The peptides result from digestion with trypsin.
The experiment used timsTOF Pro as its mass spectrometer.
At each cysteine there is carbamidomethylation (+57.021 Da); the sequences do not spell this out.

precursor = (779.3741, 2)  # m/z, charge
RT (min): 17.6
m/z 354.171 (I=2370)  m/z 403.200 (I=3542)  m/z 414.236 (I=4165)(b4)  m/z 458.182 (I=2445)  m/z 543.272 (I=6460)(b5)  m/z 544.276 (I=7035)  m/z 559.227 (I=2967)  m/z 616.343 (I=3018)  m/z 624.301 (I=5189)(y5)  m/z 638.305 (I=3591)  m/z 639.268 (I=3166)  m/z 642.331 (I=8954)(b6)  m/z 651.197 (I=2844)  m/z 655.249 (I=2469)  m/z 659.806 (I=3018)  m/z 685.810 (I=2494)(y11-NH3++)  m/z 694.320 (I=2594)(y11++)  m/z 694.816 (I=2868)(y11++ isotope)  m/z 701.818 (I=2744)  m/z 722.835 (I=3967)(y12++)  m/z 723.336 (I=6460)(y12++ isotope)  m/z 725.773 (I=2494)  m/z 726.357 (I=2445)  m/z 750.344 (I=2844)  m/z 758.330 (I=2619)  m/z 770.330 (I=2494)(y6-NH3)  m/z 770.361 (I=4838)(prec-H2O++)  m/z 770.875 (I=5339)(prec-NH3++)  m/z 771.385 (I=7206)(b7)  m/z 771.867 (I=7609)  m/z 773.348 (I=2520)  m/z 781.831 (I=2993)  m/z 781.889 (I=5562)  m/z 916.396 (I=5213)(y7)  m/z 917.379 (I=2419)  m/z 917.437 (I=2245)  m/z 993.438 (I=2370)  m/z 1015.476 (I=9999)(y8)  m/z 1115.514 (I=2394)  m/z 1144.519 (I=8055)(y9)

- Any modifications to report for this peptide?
  None.

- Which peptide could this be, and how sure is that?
    IGDKEVEYNTSFR: secure, 99%

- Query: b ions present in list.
  b4, b5, b6 and b7.

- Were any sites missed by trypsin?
  The peptide has 1, after K4.

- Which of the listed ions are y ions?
  y5, y7, y8, y9, y11 and y12.